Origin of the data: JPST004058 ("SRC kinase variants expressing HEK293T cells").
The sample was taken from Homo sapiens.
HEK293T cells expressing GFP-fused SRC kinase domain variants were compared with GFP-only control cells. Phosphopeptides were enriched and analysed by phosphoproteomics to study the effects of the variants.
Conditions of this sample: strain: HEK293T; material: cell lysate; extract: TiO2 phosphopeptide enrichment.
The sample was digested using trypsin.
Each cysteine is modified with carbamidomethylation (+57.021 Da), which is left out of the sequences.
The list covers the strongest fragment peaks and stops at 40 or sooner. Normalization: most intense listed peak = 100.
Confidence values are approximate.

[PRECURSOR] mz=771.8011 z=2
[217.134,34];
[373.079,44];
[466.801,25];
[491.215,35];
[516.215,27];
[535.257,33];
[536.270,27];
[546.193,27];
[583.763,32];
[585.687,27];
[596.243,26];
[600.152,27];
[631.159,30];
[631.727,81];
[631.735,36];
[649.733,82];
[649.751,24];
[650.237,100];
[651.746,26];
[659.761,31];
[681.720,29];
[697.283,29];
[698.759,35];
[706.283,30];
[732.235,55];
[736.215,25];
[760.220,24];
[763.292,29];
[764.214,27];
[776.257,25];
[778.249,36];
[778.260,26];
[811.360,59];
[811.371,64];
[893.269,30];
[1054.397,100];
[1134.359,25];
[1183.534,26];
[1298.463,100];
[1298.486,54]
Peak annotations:
a(2) 217.134
y(4) 535.257
y(9)++ 649.733
y(9)++ iso1 650.237
y(10)-H2O++ 697.283
y(10)++ 706.283
b(5) 732.235
prec-NH3++ 763.292
y(6) 811.371
y(7) 1054.397
y(9) 1298.463
Proposed peptide: MLDEY[Phospho]FEEQMK
Confidence in the match: 0.99
Other contenders: none found
Modified residues: phosphorylation on Y5; Mass error: +3.7 ppm; Cleavages seen: 5 of 10; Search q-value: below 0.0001; Taxon: Homo sapiens